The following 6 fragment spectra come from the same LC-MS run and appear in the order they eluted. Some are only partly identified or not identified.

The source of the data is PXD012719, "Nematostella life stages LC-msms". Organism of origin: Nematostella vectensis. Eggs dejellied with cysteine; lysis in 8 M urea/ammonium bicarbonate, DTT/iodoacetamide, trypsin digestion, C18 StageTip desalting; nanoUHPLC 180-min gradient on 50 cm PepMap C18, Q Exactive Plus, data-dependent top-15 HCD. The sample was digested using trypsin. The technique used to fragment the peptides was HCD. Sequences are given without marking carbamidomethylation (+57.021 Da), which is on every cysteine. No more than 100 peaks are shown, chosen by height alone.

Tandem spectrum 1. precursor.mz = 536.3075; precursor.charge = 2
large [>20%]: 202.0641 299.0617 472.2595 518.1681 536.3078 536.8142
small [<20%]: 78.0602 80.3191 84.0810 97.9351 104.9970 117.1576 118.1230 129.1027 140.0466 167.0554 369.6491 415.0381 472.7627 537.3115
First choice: unknown

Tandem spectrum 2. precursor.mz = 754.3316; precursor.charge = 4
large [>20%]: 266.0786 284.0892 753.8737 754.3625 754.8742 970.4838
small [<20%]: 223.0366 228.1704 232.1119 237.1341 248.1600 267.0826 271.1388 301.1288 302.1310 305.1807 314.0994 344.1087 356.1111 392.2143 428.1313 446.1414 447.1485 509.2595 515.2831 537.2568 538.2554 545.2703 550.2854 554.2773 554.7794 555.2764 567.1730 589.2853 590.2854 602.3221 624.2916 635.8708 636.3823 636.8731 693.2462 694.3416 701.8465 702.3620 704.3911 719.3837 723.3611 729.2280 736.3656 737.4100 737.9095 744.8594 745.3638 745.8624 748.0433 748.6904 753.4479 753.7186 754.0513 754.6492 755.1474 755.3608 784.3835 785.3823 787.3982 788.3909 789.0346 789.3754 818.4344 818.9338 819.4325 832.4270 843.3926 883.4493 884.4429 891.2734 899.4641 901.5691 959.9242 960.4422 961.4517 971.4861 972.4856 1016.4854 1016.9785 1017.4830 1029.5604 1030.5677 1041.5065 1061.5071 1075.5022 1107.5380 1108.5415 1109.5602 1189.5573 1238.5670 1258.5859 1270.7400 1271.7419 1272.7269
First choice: no peptide assigned
Seems to contain ions of: GGWVHSVSFSASGTK, 2+, precursor 753.87. Ions: y2 248.16, b3 301.13, y3 305.18, y4 392.21, b5 537.26, y6 550.29, b6 624.29, b7 723.36, y8 784.38, y9 883.45, y10 970.48, y11 1107.54

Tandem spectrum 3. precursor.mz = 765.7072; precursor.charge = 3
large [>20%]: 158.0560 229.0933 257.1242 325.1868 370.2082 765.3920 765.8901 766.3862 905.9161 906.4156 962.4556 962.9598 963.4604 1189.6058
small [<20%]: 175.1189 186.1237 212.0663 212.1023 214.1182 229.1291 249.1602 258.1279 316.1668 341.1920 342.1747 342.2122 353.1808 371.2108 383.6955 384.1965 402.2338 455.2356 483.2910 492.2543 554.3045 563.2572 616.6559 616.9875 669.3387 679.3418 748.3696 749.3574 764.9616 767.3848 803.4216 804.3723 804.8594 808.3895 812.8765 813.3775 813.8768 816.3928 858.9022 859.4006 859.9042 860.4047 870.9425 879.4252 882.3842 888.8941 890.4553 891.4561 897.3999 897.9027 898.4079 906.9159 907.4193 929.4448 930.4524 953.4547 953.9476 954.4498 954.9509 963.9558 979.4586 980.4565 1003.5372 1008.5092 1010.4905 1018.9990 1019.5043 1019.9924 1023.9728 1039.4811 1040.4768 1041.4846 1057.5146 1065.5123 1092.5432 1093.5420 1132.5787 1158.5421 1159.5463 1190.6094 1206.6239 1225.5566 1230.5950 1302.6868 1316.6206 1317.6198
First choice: unidentified

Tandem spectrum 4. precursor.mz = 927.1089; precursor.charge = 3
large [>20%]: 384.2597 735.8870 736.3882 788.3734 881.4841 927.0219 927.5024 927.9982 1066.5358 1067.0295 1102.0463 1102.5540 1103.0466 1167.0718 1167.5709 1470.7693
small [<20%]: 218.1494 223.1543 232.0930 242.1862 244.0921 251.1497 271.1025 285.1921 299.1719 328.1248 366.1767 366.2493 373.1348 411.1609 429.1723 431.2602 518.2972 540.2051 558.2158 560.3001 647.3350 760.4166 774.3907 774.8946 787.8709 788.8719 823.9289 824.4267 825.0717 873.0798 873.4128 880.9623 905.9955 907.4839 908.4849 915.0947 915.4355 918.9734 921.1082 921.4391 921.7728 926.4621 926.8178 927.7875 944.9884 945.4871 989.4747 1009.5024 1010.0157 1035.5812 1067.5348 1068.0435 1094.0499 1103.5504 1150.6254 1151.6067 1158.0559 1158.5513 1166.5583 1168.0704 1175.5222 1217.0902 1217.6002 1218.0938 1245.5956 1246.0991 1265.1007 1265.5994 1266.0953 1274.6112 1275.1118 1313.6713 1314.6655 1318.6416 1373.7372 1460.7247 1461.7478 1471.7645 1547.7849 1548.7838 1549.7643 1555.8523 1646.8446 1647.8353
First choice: HLDIFYAEFQNLLNDDKNEDLGR (weak, 40%)
Annotation:
1274.61 b21²⁺
1275.11 b21²⁺ iso1
251.15 b2
1265.60 y21²⁺ iso1
921.11 prec-H2O³⁺
1265.10 y21²⁺
223.15 a2
921.44 prec-H2O³⁺ iso1
366.18 b3
1266.10 y21²⁺ iso2
1175.52 y10
921.77 prec-H2O³⁺ iso2
989.47 b8

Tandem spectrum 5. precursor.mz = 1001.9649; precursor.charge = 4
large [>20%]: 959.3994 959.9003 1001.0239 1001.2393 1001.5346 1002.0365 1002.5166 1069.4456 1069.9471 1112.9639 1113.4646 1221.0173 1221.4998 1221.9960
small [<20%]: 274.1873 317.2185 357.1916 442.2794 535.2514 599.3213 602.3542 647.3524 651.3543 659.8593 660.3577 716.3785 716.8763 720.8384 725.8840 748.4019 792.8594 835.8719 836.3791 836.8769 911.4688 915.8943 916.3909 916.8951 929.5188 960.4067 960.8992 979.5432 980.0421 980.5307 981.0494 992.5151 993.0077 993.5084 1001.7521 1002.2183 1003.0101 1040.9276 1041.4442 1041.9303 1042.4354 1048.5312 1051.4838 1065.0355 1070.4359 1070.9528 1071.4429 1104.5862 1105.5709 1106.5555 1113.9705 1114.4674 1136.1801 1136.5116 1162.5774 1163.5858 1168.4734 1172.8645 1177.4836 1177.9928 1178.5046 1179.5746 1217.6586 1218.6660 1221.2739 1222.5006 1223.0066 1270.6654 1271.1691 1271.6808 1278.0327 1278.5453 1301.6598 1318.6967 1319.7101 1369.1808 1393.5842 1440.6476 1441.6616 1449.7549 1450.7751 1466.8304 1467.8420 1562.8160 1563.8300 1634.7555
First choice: no reliable match

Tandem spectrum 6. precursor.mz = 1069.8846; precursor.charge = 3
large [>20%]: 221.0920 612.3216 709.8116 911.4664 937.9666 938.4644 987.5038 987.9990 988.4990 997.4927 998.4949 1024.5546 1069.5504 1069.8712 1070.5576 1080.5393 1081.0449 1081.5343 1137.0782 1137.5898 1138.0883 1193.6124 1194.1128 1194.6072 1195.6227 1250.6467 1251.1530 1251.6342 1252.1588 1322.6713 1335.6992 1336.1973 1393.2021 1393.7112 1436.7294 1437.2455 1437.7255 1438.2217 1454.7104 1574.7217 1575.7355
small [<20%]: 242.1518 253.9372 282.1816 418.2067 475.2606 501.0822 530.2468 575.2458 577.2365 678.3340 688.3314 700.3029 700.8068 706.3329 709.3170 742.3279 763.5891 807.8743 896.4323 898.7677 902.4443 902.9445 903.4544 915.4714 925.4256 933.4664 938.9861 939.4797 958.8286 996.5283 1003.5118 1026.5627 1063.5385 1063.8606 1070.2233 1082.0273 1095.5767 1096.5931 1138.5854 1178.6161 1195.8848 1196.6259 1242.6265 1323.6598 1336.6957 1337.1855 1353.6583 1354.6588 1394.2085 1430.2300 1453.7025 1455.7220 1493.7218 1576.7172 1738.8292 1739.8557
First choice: unassigned